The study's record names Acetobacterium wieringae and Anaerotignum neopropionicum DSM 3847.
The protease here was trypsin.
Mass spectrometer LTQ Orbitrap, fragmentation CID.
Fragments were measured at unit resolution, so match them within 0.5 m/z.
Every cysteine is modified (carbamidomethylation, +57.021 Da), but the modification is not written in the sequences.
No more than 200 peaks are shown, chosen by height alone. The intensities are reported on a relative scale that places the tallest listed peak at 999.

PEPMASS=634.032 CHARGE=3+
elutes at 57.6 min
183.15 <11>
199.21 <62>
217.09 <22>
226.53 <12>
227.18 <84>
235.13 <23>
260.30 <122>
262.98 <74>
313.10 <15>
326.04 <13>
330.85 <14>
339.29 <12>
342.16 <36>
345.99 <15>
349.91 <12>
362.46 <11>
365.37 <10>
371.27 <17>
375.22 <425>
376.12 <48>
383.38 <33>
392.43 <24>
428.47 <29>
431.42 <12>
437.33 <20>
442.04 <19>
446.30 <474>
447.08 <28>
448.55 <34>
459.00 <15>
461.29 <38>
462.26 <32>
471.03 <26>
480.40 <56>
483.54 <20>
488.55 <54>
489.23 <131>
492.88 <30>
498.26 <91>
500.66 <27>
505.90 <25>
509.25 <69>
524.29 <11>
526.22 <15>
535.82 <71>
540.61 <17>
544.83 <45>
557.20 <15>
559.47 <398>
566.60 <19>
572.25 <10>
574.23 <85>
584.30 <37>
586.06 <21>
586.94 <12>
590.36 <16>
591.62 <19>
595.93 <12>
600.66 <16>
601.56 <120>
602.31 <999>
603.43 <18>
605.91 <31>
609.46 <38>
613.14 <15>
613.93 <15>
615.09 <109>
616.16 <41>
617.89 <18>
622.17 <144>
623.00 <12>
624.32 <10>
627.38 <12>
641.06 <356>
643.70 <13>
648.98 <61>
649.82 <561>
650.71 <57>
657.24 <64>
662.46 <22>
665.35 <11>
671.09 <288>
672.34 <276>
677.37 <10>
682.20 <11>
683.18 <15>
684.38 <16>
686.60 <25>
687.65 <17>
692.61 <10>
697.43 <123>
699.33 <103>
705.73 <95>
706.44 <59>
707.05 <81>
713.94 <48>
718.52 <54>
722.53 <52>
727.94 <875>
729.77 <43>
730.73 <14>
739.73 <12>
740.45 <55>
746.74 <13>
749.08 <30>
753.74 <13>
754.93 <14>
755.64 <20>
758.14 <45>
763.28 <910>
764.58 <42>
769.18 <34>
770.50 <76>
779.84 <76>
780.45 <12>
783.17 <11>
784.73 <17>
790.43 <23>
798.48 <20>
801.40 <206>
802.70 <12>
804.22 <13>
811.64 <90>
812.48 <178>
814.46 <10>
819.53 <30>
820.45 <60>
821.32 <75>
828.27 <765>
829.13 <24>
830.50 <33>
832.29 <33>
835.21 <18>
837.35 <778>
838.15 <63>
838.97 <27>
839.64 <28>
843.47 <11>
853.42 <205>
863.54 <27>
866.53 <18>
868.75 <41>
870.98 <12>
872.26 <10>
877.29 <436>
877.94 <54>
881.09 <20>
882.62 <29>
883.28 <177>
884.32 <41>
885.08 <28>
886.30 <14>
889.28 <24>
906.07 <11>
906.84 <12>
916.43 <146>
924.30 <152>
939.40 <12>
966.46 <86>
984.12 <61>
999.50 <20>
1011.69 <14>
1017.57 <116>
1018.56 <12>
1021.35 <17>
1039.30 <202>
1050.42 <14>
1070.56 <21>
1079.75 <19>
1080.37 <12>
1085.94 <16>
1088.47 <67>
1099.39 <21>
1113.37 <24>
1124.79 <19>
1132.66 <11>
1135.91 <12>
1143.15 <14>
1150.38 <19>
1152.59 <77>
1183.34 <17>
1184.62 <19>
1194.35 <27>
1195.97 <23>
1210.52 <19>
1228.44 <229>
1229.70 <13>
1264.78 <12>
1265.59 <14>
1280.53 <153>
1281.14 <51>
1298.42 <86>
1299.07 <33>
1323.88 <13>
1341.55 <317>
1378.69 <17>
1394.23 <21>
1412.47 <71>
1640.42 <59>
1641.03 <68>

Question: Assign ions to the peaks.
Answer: y2 +IK 260.30, y3 +D 375.22, y4 +A 446.30, y5 +L 559.47, y6 +L 672.34, y7 +E 801.40, y8 +D 916.43, y9 +T 1017.57, y9^2 509.25, y10 +A 1088.47, y10^2 544.83, y11^2 +L 601.56, y12^2 +P 649.82, y13^2 +I 706.44, y15^2 +DF 837.35, b2 +LI 227.18, b3 +D 342.16, b4 +F 489.23, b5 +I 602.31, b6 +P 699.33, b7 +L 812.48, b9^2 +AT 492.88, b11^2 +DE 615.09, b12 +L 1341.55, b12^2 671.09, b13^2 +L 727.94, b14^2 +A 763.28, b16^2 +DI 877.29, y10-18 1070.56, y13-18^2 697.43, b5-18 584.30, b9-18 966.46, a2 199.21, a5 574.23, y3+i 376.12, b5+i 603.43, y9+i 1018.56

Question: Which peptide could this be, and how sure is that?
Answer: LIDFIPLATDELLADIK
Certainty: strong, 90%

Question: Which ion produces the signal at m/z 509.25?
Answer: For m/z 509.25, the assignment is y9^2: the last 9 residues (TDELLADIK), charge 2+.

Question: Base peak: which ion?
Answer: The signal at m/z 602.31 is annotated b5: the first 5 residues (LIDFI), charge 1+.